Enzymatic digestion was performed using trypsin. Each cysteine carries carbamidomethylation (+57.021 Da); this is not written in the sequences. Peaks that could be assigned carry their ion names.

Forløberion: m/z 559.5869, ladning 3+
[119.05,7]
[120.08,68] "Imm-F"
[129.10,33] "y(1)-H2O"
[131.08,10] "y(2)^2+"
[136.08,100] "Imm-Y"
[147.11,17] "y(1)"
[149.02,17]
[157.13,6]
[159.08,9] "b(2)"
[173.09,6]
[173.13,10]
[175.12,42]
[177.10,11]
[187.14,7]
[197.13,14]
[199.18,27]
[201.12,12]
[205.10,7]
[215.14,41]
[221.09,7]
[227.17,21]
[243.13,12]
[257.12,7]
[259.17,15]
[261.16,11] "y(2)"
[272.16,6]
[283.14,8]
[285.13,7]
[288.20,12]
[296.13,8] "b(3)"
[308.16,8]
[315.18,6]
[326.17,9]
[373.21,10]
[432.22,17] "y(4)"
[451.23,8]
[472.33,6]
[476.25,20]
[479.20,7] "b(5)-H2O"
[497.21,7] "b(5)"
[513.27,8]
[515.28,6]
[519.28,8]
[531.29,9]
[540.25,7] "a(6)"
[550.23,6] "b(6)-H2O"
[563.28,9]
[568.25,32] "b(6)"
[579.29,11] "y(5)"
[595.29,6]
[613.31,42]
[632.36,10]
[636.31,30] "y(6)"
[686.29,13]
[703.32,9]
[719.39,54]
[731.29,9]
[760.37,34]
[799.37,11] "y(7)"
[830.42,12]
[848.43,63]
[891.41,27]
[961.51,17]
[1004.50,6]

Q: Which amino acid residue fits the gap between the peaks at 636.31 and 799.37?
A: A gap of 163.06 fits tyrosine (Y), residue mass 163.06.

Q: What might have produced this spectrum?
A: SAHSNAYFYGFGNNK - 0.99
Another precursor seems to contribute: LLMFHSVDR, charge 2, m/z 559.29; its peaks: y(1) 175.12, b(2) 227.17, y(4) 476.25, y(5) 613.31, y(6) 760.37, y(7) 891.41, y(8) 1004.50